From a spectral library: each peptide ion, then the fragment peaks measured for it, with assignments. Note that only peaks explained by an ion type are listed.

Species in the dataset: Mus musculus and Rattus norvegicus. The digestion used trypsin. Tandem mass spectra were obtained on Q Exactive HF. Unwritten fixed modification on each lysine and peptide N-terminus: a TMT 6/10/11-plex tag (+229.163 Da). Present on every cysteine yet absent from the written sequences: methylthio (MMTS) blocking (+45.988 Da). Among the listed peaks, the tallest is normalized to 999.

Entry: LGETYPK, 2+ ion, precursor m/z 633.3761
<pre>
136.075, 245 immonium Y
230.169, 999 tag ion
315.257, 180 a1
343.252, 196 b1
376.273, 109 y1
400.273, 102 b2
473.325, 354 y2
501.321, 141 a3
529.315, 236 b3
602.369, 71 a4
612.353, 24 b4-H2O
624.371, 86 prec-H2O 2+
630.364, 93 b4
636.388, 29 y3
737.436, 82 y4
765.426, 71 a5
775.412, 30 b5-H2O
793.423, 175 b5
923.498, 118 y6
</pre>
Certainty: confident

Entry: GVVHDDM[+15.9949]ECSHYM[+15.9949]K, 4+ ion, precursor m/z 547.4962
<pre>
110.071, 999 immonium H
136.075, 143 immonium Y
225.097, 24 internal SH
230.169, 357 tag ion
253.092, 57 internal HD
259.195, 38 a1
273.132, 30 internal HY-CO
287.190, 186 b1
301.127, 23 internal HY
311.695, 72 b4 2+
358.263, 230 a2
360.199, 26 b5-H2O 2+
369.208, 102 b5 2+
376.273, 166 y1
386.257, 413 b2
426.721, 152 b6 2+
457.331, 94 a3
459.310, 248 y2-CH4SO
485.325, 449 b3
500.239, 29 b7 2+
523.307, 59 y2
531.497, 82 prec-CH4SO 4+
531.747, 90 prec-CH4SO 4+ isotope
564.760, 38 b8 2+
594.754, 24 y7 2+
622.373, 157 y3-CH4SO
686.370, 65 y3
751.296, 53 b11 2+
</pre>
Certainty: confident

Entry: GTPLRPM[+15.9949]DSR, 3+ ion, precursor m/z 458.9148
<pre>
112.087, 137 immonium R-NH3
157.107, 17 y1-H2O
158.091, 125 y1-NH3
175.118, 193 y1
183.148, 74 internal PL-CO
211.143, 18 internal PL
230.169, 197 tag ion
245.123, 80 y2-NH3
262.149, 999 y2
287.190, 64 b1
360.242, 184 a2
377.740, 97 b5 2+
388.237, 337 b2
437.581, 843 prec-CH4SO 3+
557.263, 76 y5-CH4SO
557.300, 231 b8 2+
570.378, 31 a4
598.371, 25 b4
621.262, 38 y5
</pre>
Certainty: confident